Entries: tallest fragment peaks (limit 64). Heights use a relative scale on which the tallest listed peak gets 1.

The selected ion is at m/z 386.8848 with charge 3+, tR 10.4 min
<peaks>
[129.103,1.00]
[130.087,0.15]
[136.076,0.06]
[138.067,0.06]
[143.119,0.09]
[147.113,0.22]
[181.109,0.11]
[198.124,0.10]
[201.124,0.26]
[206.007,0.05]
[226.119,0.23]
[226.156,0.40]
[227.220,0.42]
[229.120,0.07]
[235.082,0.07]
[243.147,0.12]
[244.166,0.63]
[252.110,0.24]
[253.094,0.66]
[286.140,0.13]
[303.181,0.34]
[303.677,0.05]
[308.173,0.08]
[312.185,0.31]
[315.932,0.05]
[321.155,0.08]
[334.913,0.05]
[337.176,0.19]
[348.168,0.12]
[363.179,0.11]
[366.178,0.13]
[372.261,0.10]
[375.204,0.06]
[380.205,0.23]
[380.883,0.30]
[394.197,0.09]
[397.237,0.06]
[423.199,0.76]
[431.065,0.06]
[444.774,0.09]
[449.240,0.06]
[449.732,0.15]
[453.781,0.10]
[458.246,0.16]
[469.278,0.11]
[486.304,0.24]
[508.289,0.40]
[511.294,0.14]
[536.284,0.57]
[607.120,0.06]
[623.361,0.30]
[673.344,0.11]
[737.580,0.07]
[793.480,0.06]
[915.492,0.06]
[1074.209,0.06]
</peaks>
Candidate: HDLGIHNKPK (99%)
PTMs: none; Intensity explained: 79%; Backbone bonds with an ion: 9 of 9; Protein's organism: Danio rerio; Order not fixed by the main ion series: none
Matched peaks: {"147.113": "y(1)", "244.166": "y(2)", "372.261": "y(3)", "486.304": "y(4)", "623.361": "y(5)", "312.185": "y(5)²⁺", "397.237": "y(7)²⁺", "453.781": "y(8)²⁺", "511.294": "y(9)²⁺", "253.094": "b(2)", "366.178": "b(3)", "423.199": "b(4)", "536.284": "b(5)", "673.344": "b(6)", "337.176": "b(6)²⁺", "394.197": "b(7)²⁺", "458.246": "b(8)²⁺", "129.103": "y(1)-H2O", "130.087": "y(1)-NH3", "226.156": "y(2)-H2O", "469.278": "y(4)-NH3", "235.082": "b(2)-H2O", "348.168": "b(3)-H2O", "449.240": "b(8)-H2O²⁺", "449.732": "b(8)-NH3²⁺", "508.289": "a(5)", "380.883": "p-H2O³⁺", "201.124": "internal DL-CO", "229.120": "internal DL", "243.147": "internal NK", "252.110": "internal HN", "286.140": "internal DLG", "308.173": "internal GIH", "380.205": "internal HNK"}

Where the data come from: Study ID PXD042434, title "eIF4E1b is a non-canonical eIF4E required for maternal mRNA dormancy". The sample was sourced from Danio rerio. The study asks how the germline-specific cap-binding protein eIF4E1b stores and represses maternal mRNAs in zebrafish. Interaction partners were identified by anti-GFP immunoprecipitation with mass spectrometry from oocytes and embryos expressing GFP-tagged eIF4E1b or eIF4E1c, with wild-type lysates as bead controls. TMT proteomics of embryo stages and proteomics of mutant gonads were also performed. Peptides were generated by digestion with trypsin. Spectra were acquired by HCD fragmentation.